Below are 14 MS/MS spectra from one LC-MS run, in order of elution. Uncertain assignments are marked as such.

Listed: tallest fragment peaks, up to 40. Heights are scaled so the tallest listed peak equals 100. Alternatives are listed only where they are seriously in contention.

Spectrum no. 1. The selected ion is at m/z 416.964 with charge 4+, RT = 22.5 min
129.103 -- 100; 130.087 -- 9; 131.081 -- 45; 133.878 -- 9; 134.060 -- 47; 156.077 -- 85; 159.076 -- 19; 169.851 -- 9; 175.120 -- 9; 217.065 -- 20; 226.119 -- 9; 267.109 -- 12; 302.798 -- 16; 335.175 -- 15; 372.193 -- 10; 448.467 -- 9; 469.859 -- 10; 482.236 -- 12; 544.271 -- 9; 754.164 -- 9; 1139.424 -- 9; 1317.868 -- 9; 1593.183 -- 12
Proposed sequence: unidentified
Precursor neutral mass: 1663.827 Da

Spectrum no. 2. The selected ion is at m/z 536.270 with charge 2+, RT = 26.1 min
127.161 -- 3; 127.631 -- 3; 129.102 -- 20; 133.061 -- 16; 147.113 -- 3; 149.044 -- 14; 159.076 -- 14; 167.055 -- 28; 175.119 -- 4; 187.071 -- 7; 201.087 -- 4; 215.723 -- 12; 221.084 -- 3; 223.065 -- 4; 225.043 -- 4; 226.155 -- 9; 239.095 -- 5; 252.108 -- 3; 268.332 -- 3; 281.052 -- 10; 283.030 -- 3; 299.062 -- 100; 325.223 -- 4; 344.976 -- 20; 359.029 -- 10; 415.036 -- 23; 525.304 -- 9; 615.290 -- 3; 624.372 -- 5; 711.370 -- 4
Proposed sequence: unidentified
Precursor neutral mass: 1070.525 Da

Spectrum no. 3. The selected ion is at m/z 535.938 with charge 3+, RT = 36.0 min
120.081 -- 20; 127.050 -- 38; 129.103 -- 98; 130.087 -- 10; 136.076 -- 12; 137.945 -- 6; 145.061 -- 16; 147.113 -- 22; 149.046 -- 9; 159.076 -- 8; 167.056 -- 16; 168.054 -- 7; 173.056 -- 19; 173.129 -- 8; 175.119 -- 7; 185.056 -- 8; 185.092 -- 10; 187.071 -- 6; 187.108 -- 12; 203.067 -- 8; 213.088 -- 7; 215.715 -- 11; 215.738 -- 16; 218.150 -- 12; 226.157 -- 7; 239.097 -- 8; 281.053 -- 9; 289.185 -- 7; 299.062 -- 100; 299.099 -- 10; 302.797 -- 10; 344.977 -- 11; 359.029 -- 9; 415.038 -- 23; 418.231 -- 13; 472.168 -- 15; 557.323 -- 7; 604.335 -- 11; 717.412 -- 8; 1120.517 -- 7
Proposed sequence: GDDSGETVKLSVEAAK
P(correct): 90%
Next best: none
Bond coverage: 7 of 15
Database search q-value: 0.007
Precursor neutral mass: 1604.792 Da
Fragment annotation: 147.113 [y(1)]; 218.150 [y(2)]; 289.185 [y(3)]; 418.231 [y(4)]; 604.335 [y(6)]; 717.412 [y(7)]; 173.056 [b(2)]; 129.103 [y(1)-H2O]; 130.087 [y(1)-NH3]; 145.061 [a(2)]

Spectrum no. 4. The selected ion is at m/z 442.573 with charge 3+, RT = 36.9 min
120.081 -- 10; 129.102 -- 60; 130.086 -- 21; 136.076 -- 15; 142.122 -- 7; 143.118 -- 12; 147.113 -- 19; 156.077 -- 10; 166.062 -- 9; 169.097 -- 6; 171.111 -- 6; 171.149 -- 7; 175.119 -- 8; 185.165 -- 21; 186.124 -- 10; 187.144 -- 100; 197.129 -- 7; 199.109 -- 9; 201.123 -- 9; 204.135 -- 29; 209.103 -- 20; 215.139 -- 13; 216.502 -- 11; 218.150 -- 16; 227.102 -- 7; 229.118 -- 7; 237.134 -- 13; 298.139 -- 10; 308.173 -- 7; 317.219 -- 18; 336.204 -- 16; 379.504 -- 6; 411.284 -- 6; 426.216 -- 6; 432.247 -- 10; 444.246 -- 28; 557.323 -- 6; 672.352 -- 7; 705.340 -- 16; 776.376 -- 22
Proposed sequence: TLVVHAGTDDLGK
P(correct): 98%
Next best: none
Bond coverage: 7 of 12
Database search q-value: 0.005
Precursor neutral mass: 1324.697 Da
Fragment annotation: 147.113 [y(1)]; 204.135 [y(2)]; 317.219 [y(3)]; 432.247 [y(4)]; 705.340 [y(7)]; 776.376 [y(8)]; 215.139 [b(2)]; 129.102 [y(1)-H2O]; 130.086 [y(1)-NH3]; 186.124 [y(2)-H2O]; 197.129 [b(2)-H2O]; 187.144 [a(2)]; 143.118 [int LG-CO]; 171.111 [int LG]; 201.123 [int DL-CO]; 209.103 [int HA]; 229.118 [int DL]; 237.134 [int VH]; 308.173 [int VHA]; 336.204 [int VVH]

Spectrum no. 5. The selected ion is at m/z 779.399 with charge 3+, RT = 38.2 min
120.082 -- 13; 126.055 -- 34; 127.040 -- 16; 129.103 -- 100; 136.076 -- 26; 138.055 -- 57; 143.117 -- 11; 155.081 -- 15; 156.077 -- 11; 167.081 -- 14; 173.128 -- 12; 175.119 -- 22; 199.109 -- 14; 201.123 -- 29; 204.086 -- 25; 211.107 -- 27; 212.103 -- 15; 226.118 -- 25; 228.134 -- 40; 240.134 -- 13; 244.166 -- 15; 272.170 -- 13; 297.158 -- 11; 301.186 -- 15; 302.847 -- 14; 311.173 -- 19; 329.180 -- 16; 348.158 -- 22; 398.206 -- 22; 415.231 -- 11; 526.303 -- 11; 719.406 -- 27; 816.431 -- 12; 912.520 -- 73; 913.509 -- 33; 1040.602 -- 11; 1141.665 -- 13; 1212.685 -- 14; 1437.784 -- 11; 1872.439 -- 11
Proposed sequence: no confident match
Precursor neutral mass: 2335.175 Da

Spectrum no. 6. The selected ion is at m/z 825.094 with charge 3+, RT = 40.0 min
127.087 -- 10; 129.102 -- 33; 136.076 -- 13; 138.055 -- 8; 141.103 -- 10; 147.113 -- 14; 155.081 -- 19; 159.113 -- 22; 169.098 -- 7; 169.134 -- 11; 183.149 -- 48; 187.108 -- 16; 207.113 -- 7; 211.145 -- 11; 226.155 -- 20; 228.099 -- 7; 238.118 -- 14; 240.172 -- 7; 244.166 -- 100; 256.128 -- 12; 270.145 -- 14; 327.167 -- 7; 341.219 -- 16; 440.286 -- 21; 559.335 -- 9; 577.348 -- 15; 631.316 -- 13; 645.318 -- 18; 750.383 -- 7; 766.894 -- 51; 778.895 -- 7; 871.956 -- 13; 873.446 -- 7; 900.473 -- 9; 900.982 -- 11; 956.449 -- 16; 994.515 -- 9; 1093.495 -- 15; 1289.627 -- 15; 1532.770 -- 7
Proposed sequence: unidentified
Precursor neutral mass: 2472.260 Da

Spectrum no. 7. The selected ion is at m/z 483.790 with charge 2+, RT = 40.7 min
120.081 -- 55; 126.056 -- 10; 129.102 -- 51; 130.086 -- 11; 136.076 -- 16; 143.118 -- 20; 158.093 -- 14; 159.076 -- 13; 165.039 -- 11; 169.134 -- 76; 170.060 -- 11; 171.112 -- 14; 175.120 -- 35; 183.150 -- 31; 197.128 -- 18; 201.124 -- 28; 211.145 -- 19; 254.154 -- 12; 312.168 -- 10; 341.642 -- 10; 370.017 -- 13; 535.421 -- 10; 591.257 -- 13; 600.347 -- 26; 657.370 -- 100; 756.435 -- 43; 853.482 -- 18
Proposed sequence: IPVGPGTLGR
P(correct): 95%
Next best: none
Bond coverage: 5 of 9
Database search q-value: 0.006
Precursor neutral mass: 965.565 Da
Fragment annotation: 175.120 [y(1)]; 600.347 [y(6)]; 657.370 [y(7)]; 756.435 [y(8)]; 853.482 [y(9)]; 211.145 [b(2)]; 158.093 [y(1)-NH3]; 183.150 [a(2)]; 143.118 [int LG-CO]; 159.076 [int GT]; 169.134 [int PV-CO]; 171.112 [int LG]; 197.128 [int PV]

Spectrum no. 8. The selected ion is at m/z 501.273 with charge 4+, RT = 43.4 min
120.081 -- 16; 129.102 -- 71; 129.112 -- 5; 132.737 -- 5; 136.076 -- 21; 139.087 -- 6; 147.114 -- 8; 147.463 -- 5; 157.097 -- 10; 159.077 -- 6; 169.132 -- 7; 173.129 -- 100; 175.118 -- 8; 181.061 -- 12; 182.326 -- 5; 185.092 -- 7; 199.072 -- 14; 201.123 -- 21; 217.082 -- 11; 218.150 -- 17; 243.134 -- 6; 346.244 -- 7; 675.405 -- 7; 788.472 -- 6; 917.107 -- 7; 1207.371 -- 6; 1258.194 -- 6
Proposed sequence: SLEDPSLSKEQLSEIKAK
P(correct): 90%
Next best: none
Bond coverage: 5 of 17
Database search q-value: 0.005
Precursor neutral mass: 2001.063 Da
Fragment annotation: 147.114 [y(1)]; 218.150 [y(2)]; 346.244 [y(3)]; 675.405 [y(6)]; 201.123 [b(2)]; 129.102 [y(1)-H2O]; 173.129 [a(2)]; 157.097 [int PS-CO]; 185.092 [int PS]; 199.072 [int SE-H2O]; 217.082 [int SE]; 243.134 [int LE]

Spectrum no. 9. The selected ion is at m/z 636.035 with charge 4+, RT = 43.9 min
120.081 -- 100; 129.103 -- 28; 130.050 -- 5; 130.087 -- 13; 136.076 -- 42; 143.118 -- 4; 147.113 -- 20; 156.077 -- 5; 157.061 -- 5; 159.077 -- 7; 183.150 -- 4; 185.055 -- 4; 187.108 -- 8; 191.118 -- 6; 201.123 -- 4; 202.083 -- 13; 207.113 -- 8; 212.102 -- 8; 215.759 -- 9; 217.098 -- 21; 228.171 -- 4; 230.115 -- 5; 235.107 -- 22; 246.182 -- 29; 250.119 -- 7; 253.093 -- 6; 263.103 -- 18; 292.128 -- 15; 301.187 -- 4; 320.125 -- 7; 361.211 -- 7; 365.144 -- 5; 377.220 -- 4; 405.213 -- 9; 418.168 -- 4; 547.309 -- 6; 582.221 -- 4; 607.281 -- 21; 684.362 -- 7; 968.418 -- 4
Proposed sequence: FDSNYASAVEDHYKDDHSVDVK
P(correct): 90%
Next best: none
Bond coverage: 6 of 21
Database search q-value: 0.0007
Precursor neutral mass: 2540.111 Da
Fragment annotation: 147.113 [y(1)]; 246.182 [y(2)]; 361.211 [y(3)]; 547.309 [y(5)]; 684.362 [y(6)]; 263.103 [b(2)]; 129.103 [y(1)-H2O]; 130.087 [y(1)-NH3]; 228.171 [y(2)-H2O]; 235.107 [a(2)]; 159.077 [int AS]; 187.108 [int SV]; 202.083 [int SN]; 212.102 [int ASA-H2O]; 230.115 [int ASA]; 253.093 [int DH]; 365.144 [int SNY]; 120.081 [imm F]; 136.076 [imm Y]

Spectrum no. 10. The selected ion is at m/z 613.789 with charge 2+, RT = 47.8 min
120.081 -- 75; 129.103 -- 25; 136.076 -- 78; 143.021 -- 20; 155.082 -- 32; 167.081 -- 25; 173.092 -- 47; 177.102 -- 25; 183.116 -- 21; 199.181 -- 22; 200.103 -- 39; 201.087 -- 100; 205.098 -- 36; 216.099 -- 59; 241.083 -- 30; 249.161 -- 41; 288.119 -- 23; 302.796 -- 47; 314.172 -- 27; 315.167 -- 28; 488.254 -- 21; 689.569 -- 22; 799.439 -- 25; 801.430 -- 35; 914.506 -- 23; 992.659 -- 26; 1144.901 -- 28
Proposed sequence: not identified
Precursor neutral mass: 1225.563 Da

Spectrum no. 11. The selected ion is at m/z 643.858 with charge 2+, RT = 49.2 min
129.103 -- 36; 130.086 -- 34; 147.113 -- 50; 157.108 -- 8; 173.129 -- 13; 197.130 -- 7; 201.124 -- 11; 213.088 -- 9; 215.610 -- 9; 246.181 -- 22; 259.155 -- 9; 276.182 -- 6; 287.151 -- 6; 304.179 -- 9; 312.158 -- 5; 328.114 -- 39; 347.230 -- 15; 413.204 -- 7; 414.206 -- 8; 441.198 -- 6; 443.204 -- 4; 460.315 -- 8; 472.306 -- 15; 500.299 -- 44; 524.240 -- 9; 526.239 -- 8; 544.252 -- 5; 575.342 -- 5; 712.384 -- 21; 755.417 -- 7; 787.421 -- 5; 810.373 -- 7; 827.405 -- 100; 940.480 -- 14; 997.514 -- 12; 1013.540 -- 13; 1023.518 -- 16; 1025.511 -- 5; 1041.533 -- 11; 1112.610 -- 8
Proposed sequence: no reliable match
Precursor neutral mass: 1285.701 Da

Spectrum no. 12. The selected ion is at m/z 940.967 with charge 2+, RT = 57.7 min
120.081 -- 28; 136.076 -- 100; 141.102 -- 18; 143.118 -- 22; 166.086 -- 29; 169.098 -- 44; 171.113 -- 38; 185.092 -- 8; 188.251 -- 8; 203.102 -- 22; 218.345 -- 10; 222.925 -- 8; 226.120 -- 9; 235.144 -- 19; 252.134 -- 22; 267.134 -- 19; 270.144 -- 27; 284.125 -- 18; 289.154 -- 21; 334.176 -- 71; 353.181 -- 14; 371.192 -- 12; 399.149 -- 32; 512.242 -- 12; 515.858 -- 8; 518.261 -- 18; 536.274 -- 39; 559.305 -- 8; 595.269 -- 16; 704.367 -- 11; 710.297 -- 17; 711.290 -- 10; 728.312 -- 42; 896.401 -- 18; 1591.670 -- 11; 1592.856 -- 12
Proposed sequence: unidentified
Precursor neutral mass: 1879.919 Da

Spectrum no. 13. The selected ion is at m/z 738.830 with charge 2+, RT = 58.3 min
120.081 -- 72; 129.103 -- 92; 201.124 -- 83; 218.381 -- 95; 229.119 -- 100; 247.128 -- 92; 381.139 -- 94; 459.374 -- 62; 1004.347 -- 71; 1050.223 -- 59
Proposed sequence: KGGWDDDDDLLDL
P(correct): 60%
Next best: something unlisted - 40%
Precursor neutral mass: 1475.645 Da
Fragment annotation: 247.128 [y(2)]; 1004.347 [b(9)]; 229.119 [y(2)-H2O]

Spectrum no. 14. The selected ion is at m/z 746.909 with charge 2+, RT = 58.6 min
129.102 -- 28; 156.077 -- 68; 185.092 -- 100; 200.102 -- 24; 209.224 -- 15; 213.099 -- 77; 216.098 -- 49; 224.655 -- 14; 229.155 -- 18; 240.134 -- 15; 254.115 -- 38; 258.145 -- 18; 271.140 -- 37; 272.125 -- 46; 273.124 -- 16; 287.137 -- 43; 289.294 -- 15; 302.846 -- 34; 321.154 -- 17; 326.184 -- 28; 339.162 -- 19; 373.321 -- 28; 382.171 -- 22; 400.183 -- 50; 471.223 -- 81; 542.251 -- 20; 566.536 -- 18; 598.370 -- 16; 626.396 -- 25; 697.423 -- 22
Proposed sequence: no confident match
Precursor neutral mass: 1491.803 Da

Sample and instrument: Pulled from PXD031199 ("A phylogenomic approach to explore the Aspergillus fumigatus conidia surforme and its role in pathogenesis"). Trypsin shaving of 1e9 conidia for 5 min at 37 C, filtered, acidified, dried; nanoLC (C18, 90 min gradient) on Q Exactive HF, Top15 DDA, positive mode. Sample details: material: conidial surface peptides (trypsin shaving); medium: potato dextrose agar. The proteins were cleaved with trypsin. Acquisition instrument: Q Exactive HF.